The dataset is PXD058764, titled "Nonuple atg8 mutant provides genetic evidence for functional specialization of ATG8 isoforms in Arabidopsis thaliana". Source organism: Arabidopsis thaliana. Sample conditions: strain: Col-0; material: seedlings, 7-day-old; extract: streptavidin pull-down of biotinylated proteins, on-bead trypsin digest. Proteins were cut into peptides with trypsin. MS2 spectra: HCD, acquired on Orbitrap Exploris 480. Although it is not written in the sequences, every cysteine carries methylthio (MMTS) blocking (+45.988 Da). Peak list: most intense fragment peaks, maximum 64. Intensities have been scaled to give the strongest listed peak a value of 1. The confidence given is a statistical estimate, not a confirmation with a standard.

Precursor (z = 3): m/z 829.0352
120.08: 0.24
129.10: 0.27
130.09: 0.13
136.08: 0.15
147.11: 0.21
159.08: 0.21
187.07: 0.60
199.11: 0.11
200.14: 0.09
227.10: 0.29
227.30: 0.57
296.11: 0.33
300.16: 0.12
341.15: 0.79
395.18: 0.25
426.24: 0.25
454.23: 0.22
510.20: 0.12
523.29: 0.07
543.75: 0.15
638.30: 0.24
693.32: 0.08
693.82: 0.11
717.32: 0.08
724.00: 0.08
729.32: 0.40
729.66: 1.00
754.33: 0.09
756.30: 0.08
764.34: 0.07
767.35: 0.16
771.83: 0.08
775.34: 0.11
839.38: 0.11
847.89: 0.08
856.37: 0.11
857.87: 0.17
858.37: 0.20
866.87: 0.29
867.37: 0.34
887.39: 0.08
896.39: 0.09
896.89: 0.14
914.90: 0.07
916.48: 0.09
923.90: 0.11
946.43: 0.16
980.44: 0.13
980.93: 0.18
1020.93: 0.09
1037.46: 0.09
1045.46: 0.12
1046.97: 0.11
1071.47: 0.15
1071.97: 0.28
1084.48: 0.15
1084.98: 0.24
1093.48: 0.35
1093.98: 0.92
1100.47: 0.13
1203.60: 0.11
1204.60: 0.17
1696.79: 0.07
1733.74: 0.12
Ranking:
* DAIPENLPPLTADFAEDKDVCK, carrying a calcium ion in place of two protons (+37.947 Da) at an undetermined site	0.40
* none of these	0.60
Measured neutral mass: 2484.084 Da
Peaks accounted for: imm. F = 120.08, y1-H2O+ = 129.10, y1-NH3+ = 130.09, y1+ = 147.11, a2+ = 159.08, b2+ = 187.07, y2+ = 296.11, b3+ = 300.16, int(PEN) = 341.15, y3+ = 395.18, int(IPEN) = 454.23, y4+ = 510.20, y5+ = 638.30, y19+++ = 729.32, y19+++ iso1 = 729.66, y15-H2O++ = 857.87, y15-H2O++ iso1 = 858.37, y15++ = 866.87, y15++ iso1 = 867.37, y16-NH3++ = 914.90, y17++ = 980.44, y17++ iso1 = 980.93, b19-NH3++ = 1037.46, y19-H2O++ = 1084.48, y19-NH3++ = 1084.98, y19++ = 1093.48, y9+ = 1100.47